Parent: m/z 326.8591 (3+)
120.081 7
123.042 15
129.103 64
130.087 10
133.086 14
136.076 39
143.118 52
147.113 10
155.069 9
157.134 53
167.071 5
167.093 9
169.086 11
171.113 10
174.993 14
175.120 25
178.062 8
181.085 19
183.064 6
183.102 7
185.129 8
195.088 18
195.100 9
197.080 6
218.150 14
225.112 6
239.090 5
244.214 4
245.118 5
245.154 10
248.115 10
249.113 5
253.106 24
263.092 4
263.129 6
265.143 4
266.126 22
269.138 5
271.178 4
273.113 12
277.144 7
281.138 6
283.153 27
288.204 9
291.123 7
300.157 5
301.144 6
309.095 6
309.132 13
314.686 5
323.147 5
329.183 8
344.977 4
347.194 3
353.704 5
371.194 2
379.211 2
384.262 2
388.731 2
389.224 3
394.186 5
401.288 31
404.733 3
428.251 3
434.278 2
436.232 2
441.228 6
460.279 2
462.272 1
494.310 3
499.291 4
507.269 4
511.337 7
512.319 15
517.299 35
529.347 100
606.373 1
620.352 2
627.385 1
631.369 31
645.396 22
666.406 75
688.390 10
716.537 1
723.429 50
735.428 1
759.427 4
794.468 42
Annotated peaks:
- y1-H2O, 129.103
- a2, 143.118
- immonium Y, 136.076
- y5, 517.299
- y6, 645.396
- y2, 218.150
- b2, 171.113
- y1-NH3, 130.087
- y1, 147.113
- y3-H2O, 329.183
- y6-NH3++, 314.686
- y5-H2O, 499.291
- y3, 347.194
- y7++, 404.733
- a4, 434.278
- y4, 460.279
- y6-H2O, 627.385
- b4, 462.272
Possible identities:
* GLYKGLEAK, 99%
Elemental formula: C45H75N11O13
Precursor mass error: +0.9 ppm
Share of listed intensity explained: 25%
Bond coverage: 7 of 8
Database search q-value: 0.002
Source protein: Peroxisomal membrane protein PMP34 (SLC25A17, O43808)
Species: Homo sapiens
Measured neutral mass: 977.555 Da

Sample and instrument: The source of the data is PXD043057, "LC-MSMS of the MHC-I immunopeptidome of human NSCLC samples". Sampled organism(s): Homo sapiens. Conditions of this sample: material: lung tumor tissue; clinical group: non-small cell lung carcinoma; extract: MHC class I immunoprecipitation (W6/32), eluted peptides. No protease step here; the peptides were measured undigested. The mass spectrometer used for acquisition was orbitrap.